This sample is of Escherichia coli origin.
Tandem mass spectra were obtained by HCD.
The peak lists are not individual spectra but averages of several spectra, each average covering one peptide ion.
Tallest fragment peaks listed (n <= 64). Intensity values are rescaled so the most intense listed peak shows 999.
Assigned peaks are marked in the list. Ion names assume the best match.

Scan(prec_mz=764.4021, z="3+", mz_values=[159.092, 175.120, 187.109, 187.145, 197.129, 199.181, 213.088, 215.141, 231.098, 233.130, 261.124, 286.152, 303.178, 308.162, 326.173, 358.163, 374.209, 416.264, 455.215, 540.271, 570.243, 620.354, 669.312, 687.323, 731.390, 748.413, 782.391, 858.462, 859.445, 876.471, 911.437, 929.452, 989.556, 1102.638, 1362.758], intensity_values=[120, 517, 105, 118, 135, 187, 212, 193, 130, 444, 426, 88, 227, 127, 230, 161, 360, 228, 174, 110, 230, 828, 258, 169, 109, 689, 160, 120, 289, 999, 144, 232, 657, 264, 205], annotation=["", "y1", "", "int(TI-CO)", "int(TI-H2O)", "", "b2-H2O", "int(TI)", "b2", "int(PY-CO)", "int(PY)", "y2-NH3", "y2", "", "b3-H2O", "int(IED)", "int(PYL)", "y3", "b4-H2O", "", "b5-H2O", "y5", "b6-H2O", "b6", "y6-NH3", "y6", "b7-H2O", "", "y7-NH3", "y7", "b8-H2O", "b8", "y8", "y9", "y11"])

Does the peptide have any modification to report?
No, there is none to report.

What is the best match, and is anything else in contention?
ETIEDVLEPYLIQQGFLQR, probability 99%

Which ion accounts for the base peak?
Assignment for m/z 876.471: y7, i.e. the last 7 residues (QQGFLQR), charge 1+.